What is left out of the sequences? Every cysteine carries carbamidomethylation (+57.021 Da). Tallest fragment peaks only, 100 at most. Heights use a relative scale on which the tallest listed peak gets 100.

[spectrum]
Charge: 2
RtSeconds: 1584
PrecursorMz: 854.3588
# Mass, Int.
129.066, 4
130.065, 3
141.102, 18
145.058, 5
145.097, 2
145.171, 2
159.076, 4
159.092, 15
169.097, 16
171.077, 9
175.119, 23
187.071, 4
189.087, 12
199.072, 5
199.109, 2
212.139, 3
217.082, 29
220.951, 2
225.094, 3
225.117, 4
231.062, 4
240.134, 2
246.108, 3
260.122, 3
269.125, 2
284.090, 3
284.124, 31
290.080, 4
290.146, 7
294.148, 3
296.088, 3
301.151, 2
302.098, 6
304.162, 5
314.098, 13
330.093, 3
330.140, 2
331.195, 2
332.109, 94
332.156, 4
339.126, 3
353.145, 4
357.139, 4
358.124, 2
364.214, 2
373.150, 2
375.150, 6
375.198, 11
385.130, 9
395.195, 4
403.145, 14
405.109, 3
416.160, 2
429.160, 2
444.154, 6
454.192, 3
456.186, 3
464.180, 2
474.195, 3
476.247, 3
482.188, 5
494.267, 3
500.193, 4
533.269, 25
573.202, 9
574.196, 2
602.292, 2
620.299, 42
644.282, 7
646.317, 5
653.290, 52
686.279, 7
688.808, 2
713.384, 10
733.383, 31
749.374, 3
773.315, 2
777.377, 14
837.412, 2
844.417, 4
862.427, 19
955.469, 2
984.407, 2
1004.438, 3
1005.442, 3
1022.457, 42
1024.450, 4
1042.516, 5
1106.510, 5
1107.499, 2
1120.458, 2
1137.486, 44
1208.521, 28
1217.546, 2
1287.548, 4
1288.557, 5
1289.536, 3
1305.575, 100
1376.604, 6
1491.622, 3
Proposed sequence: TDEGPADCELSGTAER
Certainty: 98%
Also possible: none
Precursor error: -1.4 ppm
Explained intensity: 65%
Bonds covered: 13 of 15
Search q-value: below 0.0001
From protein: Maleylpyruvate isomerase family mycothiol-dependent enzyme (OGH68_04155, A0ABY6I374)
Taxon: Streptomyces peucetius
Measured neutral mass: 1706.703 Da
Order not fixed by the main ion series: T1-D2, E3-G4
Annotated peaks: {"175.119": "y1", "304.162": "y2", "375.198": "y3", "476.247": "y4", "533.269": "y5", "620.299": "y6", "733.383": "y7", "862.427": "y8", "1022.457": "y9", "1137.486": "y10", "1208.521": "y11", "1305.575": "y12", "653.290": "y12^2+", "217.082": "b2", "403.145": "b4", "500.193": "b5", "602.292": "y6-H2O", "844.417": "y8-H2O", "1004.438": "y9-H2O", "1120.458": "y10-NH3", "1288.557": "y12-NH3", "644.282": "y12-H2O^2+", "199.072": "b2-H2O", "482.188": "b5-H2O", "189.087": "a2", "375.150": "a4", "141.102": "int PA-CO", "159.076": "int GT", "169.097": "int PA", "187.071": "int EG", "246.108": "int SGT", "284.090": "int DEG-H2O", "284.124": "int EGP", "290.080": "int CE", "302.098": "int DEG", "405.109": "int DCE", "444.154": "int PADC", "686.279": "int PADCEL", "1005.442": "y9-H2O M+1"}

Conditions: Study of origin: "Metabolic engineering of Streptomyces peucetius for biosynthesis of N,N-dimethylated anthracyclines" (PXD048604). The biological material was derived from Streptomyces peucetius subsp. caesius. Protease: trypsin. Recorded with HCD fragmentation (instrument: Q Exactive HF).